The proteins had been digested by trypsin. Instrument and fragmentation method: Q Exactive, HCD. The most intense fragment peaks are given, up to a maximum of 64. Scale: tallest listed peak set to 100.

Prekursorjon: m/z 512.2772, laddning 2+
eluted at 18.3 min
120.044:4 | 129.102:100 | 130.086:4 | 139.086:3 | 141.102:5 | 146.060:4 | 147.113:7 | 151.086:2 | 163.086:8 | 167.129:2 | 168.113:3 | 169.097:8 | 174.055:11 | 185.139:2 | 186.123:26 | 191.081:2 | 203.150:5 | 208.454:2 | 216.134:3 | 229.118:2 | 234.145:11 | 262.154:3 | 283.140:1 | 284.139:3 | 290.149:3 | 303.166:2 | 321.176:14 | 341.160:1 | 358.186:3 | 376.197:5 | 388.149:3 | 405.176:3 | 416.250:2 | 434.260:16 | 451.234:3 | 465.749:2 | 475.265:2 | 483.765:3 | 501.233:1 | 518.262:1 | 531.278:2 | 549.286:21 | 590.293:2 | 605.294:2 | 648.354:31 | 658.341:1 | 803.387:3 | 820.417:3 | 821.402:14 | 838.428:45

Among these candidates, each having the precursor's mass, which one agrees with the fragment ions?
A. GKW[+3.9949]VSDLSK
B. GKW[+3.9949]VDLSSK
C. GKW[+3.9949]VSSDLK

Option B. A count of matched b and y ions gives 9 for A, 12 for B and 8 for C.

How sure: fairly high, 90%
Peak labels:
* 129.102 = y1-H2O
* 838.428 = y7
* 648.354 = y6
* 186.123 = b2
* 549.286 = y5
* 434.260 = y4
* 321.176 = y3
* 821.402 = y7-NH3
* 234.145 = y2
* 169.097 = b2-NH3
* 147.113 = y1
* 376.197 = b3
* 130.086 = y1-NH3
* 405.176 = W[+3.9949]VD internal
* 820.417 = y7-H2O
* 358.186 = b3-H2O
* 483.765 = y8++
* 216.134 = y2-H2O
* 262.154 = W[+3.9949]V-CO internal
* 290.149 = W[+3.9949]V internal
* 168.113 = b2-H2O
* 475.265 = b4
* 416.250 = y4-H2O
* 229.118 = DL internal
* 590.293 = b5
* 303.166 = y3-H2O
* 531.278 = y5-H2O
* 518.262 = W[+3.9949]VDL internal